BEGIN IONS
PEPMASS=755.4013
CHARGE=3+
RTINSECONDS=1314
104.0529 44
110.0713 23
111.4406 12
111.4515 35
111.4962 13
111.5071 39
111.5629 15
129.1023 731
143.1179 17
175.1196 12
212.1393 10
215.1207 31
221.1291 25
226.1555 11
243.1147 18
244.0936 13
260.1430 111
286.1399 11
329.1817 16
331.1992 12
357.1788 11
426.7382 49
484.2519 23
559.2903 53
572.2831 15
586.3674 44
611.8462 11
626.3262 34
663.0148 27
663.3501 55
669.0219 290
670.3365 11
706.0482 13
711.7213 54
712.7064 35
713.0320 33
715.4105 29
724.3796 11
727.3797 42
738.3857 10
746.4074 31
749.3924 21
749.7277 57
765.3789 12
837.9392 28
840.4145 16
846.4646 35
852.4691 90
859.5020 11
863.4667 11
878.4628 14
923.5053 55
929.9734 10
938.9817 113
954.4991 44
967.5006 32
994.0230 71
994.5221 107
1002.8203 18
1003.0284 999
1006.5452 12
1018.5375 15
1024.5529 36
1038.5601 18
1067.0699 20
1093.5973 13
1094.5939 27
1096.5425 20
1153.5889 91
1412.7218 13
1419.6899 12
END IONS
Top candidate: MKPSEIRNVLEDHEVRPSK
Reliability: confident
Competing matches: none
Modified residues: none | Formula: C96H162N30O31S | Calculated mass: 2263.1743 Da | Precursor error: +3.4 ppm | Intensity explained: 72% | Backbone bonds with an ion: 10 of 18 | Source protein: Ribosomal RNA small subunit methyltransferase A (rsmA, B2UR67) | Residues whose order the peaks leave open: S4-E5, I6-L10, V15-R16, P17-K19
Fragment annotation: 104.0529 (immonium M), 110.0713 (immonium H), 129.1023 (y1-H2O), 226.1555 (int KP), 243.1147 (b2-NH3), 260.1430 (b2), 331.1992 (y3), 426.7382 (y7²⁺), 484.2519 (y8²⁺), 586.3674 (y5), 669.0219 (y17³⁺), 711.7213 (y18³⁺), 715.4105 (y6), 749.3924 (parent-H2O³⁺), 749.7277 (parent-NH3³⁺), 846.4646 (y14²⁺), 852.4691 (y7), 954.4991 (y16²⁺), 967.5006 (y8), 994.0230 (y17-H2O²⁺), 994.5221 (y17-NH3²⁺), 1003.0284 (y17²⁺), 1067.0699 (y18²⁺), 1096.5425 (y9), 1412.7218 (b12)

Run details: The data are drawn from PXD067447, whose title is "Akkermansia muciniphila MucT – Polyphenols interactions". Organism of origin: Akkermansia muciniphila ATCC BAA-835. The sample: strain: MucT (ATCC BAA-835); material: cells; medium: basal medium; treatment: vehicle control; time: 21 h. Proteins were cut into peptides with trypsin. MS/MS on Orbitrap Exploris 480, fragmentation by HCD.